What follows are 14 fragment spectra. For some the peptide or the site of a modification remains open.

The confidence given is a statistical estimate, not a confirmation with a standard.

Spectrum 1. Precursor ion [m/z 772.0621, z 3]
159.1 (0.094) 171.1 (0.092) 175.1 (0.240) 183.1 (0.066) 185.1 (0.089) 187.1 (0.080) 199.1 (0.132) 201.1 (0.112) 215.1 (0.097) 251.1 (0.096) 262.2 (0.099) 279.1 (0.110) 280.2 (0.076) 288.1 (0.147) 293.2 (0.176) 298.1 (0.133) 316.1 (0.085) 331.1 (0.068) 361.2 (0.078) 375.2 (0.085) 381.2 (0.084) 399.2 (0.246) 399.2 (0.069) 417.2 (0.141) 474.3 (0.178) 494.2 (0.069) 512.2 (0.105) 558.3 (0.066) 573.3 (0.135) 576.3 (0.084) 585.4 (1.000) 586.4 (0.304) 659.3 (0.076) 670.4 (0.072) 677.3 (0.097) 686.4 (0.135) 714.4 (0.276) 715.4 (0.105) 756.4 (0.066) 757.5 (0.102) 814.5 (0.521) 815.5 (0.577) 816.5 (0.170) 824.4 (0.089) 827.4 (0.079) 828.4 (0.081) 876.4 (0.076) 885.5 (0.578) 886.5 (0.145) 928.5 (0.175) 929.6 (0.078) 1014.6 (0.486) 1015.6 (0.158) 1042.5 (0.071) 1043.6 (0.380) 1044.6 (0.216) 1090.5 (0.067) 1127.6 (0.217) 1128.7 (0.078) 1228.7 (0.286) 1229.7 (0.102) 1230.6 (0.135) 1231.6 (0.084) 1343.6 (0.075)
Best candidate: unassigned

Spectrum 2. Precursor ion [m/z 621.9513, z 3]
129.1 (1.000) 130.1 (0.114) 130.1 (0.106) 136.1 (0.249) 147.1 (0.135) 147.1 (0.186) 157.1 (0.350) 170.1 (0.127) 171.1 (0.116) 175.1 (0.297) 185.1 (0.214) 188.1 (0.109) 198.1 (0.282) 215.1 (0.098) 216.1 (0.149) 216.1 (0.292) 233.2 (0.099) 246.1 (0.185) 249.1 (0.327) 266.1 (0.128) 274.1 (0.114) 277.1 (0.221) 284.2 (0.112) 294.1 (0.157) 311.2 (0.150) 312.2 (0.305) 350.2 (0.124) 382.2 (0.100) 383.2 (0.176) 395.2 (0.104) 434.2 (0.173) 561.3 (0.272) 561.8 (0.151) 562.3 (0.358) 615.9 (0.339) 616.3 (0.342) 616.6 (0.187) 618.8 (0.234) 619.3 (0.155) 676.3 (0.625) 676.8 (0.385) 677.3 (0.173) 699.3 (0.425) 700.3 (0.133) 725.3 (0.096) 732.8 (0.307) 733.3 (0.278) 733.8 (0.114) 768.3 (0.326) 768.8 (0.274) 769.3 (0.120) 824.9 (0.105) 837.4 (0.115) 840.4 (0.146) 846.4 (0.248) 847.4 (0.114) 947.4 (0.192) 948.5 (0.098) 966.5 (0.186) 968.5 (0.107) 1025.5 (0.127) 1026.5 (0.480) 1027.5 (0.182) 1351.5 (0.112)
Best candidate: no reliable match

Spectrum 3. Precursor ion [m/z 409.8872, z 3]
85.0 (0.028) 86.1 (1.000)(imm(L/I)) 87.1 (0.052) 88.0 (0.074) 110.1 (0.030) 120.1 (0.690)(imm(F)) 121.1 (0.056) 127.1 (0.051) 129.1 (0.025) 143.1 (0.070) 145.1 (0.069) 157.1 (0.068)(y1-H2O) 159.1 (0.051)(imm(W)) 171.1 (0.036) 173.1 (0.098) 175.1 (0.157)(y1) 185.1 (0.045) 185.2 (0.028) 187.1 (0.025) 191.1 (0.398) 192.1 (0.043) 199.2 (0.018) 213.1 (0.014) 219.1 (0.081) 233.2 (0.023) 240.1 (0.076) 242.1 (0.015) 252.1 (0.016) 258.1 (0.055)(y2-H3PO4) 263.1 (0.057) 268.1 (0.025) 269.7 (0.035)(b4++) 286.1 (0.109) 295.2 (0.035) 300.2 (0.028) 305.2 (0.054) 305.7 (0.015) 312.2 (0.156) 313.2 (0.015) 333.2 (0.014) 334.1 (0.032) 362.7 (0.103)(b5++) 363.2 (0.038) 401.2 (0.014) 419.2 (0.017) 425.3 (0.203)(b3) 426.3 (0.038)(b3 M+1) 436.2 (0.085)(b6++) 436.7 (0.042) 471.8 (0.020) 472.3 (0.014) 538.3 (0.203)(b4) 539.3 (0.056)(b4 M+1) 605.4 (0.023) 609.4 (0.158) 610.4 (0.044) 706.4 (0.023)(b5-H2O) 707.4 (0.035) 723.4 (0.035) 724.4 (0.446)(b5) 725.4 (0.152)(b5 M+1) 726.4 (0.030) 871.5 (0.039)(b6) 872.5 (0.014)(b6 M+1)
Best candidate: (ac)-LLRLWFT(ph)R isolated at M+1 - highly likely
Molecular formula: C56H88N15O14P | Calculated monoisotopic mass: 1225.6373 Da | Matched intensity: 59%

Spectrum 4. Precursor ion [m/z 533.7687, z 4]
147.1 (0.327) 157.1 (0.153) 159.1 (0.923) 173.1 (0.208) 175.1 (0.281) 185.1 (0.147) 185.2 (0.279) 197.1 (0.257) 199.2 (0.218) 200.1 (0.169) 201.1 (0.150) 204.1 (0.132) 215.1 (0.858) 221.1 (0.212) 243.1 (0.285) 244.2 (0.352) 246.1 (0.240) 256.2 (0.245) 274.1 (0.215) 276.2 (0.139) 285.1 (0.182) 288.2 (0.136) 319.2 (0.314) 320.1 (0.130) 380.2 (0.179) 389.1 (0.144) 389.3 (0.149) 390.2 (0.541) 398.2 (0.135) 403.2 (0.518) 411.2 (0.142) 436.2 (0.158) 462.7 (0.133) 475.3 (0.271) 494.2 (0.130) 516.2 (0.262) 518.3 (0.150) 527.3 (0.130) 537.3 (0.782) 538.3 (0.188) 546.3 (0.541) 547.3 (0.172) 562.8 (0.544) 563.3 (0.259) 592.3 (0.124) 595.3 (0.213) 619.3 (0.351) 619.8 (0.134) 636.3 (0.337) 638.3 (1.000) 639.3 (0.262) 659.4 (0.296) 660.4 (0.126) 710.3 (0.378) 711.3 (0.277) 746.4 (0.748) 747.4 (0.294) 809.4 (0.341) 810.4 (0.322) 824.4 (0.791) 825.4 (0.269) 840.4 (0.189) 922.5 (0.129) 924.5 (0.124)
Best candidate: not identified

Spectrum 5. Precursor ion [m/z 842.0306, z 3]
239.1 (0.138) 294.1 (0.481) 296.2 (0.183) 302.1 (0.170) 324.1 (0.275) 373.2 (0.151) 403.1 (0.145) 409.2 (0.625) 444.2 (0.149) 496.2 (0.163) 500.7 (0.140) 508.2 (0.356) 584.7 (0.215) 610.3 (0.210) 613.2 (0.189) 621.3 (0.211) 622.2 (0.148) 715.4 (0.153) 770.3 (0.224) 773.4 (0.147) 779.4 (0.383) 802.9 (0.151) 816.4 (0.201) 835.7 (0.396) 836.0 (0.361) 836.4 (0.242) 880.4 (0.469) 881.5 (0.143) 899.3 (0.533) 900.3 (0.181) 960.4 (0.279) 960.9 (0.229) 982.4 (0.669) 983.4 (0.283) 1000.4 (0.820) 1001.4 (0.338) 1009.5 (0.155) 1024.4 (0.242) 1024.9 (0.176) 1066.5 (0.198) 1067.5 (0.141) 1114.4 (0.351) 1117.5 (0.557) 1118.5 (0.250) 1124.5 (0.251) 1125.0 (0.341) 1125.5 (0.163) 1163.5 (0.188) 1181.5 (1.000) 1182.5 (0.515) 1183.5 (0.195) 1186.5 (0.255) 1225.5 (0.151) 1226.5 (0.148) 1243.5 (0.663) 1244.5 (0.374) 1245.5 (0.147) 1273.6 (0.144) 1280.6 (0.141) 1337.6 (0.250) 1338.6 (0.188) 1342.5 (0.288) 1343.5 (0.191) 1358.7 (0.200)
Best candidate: no reliable match

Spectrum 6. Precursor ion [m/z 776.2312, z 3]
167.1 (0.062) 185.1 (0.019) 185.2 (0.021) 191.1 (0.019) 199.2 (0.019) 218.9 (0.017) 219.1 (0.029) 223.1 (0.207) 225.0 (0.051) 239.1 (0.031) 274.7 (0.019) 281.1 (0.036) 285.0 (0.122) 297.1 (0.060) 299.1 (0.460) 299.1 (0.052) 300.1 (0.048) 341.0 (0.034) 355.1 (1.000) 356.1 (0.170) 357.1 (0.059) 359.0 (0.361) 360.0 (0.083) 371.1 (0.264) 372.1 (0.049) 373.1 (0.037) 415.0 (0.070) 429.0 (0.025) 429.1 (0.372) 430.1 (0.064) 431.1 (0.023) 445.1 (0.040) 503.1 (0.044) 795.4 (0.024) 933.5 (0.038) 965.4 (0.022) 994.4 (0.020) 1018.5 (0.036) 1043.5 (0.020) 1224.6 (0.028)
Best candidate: unidentified

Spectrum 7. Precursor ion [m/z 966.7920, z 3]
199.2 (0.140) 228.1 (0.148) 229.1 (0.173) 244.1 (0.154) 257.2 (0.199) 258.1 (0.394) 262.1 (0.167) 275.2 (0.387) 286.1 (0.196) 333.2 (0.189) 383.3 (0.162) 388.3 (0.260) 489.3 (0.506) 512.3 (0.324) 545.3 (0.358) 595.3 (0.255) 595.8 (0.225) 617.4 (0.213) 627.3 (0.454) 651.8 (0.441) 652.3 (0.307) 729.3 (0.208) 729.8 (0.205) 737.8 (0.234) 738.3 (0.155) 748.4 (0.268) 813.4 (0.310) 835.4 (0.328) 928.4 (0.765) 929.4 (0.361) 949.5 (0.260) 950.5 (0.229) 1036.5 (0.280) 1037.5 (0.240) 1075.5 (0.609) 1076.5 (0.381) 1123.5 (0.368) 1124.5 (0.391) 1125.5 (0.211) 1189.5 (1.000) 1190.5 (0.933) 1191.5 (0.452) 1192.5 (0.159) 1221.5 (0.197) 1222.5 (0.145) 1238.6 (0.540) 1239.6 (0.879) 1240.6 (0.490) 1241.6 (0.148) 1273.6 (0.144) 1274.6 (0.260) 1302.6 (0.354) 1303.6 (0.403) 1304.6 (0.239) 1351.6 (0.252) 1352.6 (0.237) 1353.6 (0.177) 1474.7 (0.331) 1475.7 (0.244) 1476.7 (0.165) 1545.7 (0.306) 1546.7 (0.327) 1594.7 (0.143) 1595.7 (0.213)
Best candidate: unidentified

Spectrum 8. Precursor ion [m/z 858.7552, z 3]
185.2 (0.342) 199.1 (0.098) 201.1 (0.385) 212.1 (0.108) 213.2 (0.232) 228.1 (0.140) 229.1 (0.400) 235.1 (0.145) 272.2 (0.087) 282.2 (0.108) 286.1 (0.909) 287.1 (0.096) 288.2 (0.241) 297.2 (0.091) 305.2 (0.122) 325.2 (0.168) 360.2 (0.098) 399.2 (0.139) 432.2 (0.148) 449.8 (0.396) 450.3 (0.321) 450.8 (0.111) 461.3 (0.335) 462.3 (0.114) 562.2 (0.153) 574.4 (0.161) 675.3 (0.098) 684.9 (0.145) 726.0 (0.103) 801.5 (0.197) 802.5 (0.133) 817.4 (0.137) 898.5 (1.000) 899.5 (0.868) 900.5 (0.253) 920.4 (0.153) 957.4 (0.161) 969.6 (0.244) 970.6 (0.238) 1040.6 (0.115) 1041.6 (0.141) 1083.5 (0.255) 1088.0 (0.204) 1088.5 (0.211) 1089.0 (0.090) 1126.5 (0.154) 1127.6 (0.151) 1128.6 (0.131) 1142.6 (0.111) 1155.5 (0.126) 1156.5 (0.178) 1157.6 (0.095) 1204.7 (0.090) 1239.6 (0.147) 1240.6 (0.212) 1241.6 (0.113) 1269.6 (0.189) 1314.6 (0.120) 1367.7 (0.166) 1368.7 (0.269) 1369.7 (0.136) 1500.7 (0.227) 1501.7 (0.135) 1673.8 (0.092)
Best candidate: not identified

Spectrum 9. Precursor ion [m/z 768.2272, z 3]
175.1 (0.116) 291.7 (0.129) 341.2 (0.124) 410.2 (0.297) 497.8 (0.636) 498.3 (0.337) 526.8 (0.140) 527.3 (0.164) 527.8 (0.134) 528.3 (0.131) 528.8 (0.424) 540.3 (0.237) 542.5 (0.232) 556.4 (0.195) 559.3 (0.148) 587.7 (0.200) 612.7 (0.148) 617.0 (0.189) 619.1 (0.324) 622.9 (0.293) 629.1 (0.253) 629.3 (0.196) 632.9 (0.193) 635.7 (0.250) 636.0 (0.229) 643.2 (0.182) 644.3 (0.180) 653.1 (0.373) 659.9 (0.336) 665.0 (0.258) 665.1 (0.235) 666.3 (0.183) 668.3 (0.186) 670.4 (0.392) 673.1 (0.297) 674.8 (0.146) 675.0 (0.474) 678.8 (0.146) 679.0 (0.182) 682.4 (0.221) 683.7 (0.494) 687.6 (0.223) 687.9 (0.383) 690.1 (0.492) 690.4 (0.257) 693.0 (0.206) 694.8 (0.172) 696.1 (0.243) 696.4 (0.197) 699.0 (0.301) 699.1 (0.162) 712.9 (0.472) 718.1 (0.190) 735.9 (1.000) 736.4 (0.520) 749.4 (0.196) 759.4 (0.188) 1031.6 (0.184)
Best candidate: unidentified

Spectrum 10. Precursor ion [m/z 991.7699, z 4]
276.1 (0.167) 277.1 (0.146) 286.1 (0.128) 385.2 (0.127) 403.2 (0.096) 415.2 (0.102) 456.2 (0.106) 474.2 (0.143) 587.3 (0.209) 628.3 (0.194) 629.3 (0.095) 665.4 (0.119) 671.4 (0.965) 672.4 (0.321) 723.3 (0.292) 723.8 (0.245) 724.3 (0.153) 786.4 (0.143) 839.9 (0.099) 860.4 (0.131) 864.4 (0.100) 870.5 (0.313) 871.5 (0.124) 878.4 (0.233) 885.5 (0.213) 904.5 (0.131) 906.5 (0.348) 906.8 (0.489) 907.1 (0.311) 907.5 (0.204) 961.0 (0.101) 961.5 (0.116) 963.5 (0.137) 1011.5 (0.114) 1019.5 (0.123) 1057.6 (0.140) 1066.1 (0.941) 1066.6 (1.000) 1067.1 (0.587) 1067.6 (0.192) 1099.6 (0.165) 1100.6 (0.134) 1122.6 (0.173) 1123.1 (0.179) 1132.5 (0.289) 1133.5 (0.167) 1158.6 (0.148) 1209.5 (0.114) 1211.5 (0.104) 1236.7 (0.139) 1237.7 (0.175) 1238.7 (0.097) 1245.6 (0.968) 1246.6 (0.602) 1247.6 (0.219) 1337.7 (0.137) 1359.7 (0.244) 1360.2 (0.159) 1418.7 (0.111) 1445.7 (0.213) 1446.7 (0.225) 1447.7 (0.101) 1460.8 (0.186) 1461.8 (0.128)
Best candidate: unassigned

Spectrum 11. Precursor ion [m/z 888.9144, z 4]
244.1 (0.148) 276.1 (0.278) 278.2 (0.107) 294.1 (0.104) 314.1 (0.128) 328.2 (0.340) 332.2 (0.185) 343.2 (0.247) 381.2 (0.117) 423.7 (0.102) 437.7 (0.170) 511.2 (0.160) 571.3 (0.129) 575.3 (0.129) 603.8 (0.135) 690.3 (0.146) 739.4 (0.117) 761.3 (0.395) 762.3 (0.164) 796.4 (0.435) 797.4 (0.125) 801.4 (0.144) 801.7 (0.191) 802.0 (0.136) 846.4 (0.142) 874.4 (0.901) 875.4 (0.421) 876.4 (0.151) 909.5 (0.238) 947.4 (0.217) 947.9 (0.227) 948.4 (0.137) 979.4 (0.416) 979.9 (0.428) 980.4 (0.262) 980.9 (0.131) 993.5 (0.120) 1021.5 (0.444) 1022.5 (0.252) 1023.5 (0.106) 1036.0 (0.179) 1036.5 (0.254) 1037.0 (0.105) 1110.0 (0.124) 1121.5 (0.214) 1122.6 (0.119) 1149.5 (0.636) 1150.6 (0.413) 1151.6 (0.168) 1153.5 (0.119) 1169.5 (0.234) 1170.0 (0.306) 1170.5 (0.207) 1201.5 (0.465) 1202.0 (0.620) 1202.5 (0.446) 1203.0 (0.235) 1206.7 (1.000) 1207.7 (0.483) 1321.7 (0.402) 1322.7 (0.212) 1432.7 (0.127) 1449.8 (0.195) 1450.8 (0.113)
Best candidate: no reliable match

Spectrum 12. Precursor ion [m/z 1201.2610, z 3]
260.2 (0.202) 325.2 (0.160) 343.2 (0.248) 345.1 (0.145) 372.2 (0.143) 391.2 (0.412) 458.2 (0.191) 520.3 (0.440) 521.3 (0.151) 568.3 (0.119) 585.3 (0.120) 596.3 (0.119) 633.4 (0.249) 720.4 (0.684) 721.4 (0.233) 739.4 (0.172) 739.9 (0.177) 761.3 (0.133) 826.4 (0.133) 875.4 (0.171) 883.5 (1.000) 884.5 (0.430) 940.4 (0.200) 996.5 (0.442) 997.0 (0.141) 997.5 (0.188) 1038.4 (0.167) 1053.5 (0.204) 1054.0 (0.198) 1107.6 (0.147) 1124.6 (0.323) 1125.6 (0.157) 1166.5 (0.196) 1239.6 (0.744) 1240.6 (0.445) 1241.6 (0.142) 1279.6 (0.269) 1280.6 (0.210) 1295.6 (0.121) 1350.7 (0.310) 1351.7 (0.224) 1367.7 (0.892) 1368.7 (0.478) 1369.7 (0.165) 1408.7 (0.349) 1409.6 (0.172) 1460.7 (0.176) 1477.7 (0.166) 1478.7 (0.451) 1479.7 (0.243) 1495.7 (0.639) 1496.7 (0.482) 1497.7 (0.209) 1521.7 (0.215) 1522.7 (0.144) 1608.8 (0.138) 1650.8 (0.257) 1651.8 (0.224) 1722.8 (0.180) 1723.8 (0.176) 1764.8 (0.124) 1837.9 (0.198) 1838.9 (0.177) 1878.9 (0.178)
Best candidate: unassigned

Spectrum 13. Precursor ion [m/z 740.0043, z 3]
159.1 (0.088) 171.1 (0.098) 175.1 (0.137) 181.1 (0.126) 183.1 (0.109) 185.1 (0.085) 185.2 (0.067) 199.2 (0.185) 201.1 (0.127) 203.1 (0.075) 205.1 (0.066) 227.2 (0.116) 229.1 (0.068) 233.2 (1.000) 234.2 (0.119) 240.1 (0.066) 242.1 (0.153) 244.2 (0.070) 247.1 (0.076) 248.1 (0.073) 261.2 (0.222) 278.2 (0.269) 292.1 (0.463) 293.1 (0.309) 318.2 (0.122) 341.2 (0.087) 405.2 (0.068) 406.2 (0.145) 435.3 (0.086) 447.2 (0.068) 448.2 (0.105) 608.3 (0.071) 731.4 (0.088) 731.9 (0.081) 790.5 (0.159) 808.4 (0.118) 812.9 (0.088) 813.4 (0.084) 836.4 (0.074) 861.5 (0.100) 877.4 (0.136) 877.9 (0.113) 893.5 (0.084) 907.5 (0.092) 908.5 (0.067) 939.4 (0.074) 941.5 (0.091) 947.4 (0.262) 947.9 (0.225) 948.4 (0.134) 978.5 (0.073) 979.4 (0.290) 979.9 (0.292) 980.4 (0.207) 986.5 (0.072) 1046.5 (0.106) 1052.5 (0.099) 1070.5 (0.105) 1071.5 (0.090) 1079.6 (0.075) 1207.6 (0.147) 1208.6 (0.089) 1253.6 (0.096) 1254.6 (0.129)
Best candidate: unassigned

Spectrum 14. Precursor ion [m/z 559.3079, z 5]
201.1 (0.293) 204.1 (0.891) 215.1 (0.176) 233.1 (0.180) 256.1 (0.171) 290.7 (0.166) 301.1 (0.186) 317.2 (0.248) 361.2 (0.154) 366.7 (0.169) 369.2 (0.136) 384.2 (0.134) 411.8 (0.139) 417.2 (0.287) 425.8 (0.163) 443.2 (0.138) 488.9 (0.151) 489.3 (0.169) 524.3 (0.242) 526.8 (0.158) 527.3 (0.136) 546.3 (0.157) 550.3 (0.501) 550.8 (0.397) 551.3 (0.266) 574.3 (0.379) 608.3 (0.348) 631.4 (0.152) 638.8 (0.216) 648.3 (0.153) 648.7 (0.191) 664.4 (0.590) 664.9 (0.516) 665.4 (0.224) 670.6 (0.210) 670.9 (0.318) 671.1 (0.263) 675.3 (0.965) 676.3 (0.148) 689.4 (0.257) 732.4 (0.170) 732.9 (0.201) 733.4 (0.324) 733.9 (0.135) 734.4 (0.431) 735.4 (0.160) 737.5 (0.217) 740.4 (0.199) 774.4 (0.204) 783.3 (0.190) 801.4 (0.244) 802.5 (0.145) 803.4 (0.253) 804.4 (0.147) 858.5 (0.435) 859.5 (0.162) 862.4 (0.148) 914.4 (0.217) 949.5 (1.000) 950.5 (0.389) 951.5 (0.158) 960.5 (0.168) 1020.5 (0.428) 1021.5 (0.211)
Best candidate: none found

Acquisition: This sample is of Homo sapiens origin. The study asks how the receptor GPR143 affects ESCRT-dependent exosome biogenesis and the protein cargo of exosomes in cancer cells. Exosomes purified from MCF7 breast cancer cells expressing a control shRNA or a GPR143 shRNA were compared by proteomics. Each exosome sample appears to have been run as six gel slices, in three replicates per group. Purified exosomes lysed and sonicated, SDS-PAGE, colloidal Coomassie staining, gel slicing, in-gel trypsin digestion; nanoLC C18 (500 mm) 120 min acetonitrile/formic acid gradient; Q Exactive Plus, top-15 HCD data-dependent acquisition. Expect fragment mass errors of up to 0.5 m/z.